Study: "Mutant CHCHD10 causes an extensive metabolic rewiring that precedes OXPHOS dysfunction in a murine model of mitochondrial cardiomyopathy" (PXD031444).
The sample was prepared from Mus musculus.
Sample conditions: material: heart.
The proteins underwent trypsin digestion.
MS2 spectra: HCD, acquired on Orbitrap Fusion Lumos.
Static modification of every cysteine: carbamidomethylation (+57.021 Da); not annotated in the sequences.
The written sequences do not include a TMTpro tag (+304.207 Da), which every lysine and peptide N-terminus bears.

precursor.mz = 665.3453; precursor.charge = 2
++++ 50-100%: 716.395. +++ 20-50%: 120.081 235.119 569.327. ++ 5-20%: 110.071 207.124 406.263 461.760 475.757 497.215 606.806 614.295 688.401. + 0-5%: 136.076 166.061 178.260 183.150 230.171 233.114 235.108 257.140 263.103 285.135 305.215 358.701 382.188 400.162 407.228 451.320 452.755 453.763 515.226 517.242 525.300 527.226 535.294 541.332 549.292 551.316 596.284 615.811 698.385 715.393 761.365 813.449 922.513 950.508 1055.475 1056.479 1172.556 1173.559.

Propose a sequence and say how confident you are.
TYFPHFDV (0.99)

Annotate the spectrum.
ion	m/z
b3	716.40
b2	569.33
imm(F)	120.08
PH internal	235.12
b5++	475.76
PH-CO internal	207.12
a3	688.40
y5	614.30
b7++	606.81
imm(H)	110.07
b1	406.26
PHFD internal	497.22
y4	517.24
b4	813.45
FD internal	263.10
FPH internal	382.19
a2	541.33
HF internal	285.14
b2-H2O	551.32
HFD internal	400.16
b5	950.51
y2	233.11
FD-CO internal	235.11
HF-CO internal	257.14
b6++	549.29
b3-H2O	698.39
a5	922.51
y5-H2O	596.28
imm(Y)	136.08
whole tag	305.22
y6	761.37

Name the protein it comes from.
Hemoglobin subunit alpha (Hba, P01942), residues 42 to 49 (shared; other genes: 8).

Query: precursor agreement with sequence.
Calc. m/z 665.3436, error +2.6 ppm.

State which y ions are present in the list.
y2, y4, y5 and y6.

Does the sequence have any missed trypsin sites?
No, none.